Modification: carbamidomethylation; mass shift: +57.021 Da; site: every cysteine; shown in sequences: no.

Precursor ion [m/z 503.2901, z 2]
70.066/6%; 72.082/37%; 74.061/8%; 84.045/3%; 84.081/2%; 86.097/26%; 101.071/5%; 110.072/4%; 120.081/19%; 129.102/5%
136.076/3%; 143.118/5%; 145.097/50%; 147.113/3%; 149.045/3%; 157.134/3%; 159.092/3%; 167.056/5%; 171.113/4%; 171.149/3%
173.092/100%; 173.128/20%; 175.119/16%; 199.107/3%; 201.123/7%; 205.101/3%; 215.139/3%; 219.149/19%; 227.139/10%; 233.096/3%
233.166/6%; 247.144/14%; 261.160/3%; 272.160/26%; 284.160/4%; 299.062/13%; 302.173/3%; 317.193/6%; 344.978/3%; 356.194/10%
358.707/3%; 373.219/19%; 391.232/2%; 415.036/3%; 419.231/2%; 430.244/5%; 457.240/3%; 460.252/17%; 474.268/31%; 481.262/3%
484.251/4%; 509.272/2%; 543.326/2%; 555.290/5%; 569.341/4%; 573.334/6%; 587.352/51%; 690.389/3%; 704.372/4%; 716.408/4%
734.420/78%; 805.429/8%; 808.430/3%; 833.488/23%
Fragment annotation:
m/z 175.12: y1 +R
m/z 373.22: y3 +PT
m/z 474.27: y4 +T
m/z 587.35: y5 +L
m/z 734.42: y6 +F
m/z 833.49: y7 +V
m/z 173.09: b2 +TA
m/z 272.16: b3 +V
m/z 419.23: b4 +F
m/z 356.19: y3-NH3
m/z 457.24: y4-NH3
m/z 569.34: y5-H2O
m/z 716.41: y6-H2O
m/z 358.71: y6-H2O^2
m/z 74.06: a1
m/z 145.10: a2
m/z 391.23: a4
m/z 143.12: internal AV-CO
m/z 171.11: internal AV
m/z 199.11: internal TP
m/z 215.14: internal LT
m/z 219.15: internal VF-CO
m/z 233.17: internal FL-CO
m/z 247.14: internal VF
m/z 261.16: internal FL
m/z 70.07: imm(P)
m/z 72.08: imm(V)
m/z 86.10: imm(L/I)
m/z 120.08: imm(F)
Ranking: {"TAVFLTPTR": 0.99}
Mass error: +0.2 ppm
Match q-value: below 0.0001
Protein: Pyridoxamine 5'-phosphate oxidase N-terminal domain-containing protein (FRAAL3662, Q0RJK7)
Position in protein: 133-141
Organism: Frankia alni

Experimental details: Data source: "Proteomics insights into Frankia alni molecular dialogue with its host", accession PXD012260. Organism: Frankia alni ACN14a. Sample conditions: strain: ACN14a. The enzyme used for digestion was trypsin. Instrument used: Q Exactive.